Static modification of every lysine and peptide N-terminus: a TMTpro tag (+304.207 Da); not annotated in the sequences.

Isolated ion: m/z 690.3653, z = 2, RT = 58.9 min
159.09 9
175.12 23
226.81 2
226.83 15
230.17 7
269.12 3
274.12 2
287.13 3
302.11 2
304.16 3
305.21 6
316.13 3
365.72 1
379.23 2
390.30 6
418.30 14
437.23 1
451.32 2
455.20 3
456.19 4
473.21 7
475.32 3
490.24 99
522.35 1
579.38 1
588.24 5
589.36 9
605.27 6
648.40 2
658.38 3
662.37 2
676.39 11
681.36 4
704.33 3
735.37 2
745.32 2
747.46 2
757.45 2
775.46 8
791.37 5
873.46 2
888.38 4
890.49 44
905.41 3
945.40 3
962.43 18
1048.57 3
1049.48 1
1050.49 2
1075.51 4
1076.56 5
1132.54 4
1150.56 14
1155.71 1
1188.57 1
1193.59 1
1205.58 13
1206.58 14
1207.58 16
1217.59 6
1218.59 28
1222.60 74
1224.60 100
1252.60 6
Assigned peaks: 159.09 Imm-W; 175.12 y_1; 274.12 int DW-28; 287.13 y_2-17; 302.11 int DW; 304.16 y_2; 305.21 cleaved tag; 316.13 int WE; 390.30 a_1; 418.30 b_1; 473.21 y_3-17; 475.32 b_2; 490.24 y_3; 588.24 y_4-17; 589.36 b_3; 605.27 y_4; 648.40 a_4; 658.38 b_4-18; 676.39 b_4; 681.36 precursor-18^2; 704.33 y_5; 747.46 a_5; 757.45 b_5-18; 775.46 b_5; 791.37 y_6; 873.46 b_6-17; 888.38 y_7-17; 890.49 b_6; 905.41 y_7; 945.40 y_8-17; 962.43 y_8; 1048.57 a_7; 1076.56 b_7; 1188.57 b_8-17
Ranked matches: {"LGNSVDWER": 0.99}
Modifications: only the fixed ones
Formula: C54[13C]7H95N15[15N]2O19
Monoisotopic mass: 1378.7166 Da
Precursor error: -0.4 ppm
Cleavages seen: 8 of 8
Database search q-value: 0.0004
Order not shown by the fragments: none

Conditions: Protein digestion was performed with trypsin. MS/MS acquired on Orbitrap Fusion Lumos.